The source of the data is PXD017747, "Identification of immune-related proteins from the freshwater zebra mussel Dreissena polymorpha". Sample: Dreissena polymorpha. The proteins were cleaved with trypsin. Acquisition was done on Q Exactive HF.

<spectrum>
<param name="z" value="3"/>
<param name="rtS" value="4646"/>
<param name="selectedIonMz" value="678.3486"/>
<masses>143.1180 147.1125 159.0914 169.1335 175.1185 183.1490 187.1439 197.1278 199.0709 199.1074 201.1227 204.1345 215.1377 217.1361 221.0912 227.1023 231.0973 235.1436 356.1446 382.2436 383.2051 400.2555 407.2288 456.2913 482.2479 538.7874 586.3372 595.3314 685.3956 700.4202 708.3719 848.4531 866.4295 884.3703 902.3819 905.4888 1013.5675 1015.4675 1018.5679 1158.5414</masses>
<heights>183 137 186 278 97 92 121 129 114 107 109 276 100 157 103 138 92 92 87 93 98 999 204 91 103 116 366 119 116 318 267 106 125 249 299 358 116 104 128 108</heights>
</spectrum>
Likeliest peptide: ESVNDKNDILGYVWPVGK
Reliability: 99%
Formula: C92H141N23O29
Calculated monoisotopic mass: 2032.0266 Da
Precursor error: -1.3 ppm
Intensity explained: 58%
Backbone bonds with an ion: 9 of 17
Taxon: Dreissena polymorpha
Peptide ends: one end was not made by the enzyme
Order not shown by the fragments: E1-D8, P15-V16
What each peak is: 147.1125 (y1); 204.1345 (y2); 400.2555 (y4); 586.3372 (y5); 685.3956 (y6); 848.4531 (y7); 905.4888 (y8); 1018.5679 (y9); 902.3819 (b8); 1015.4675 (b9); 382.2436 (y4-H2O); 199.0709 (b2-H2O); 884.3703 (b8-H2O); 169.1335 (internal-PV-CO); 197.1278 (internal-PV); 221.0912 (internal-GY); 383.2051 (internal-VWP); 159.0914 (immonium W)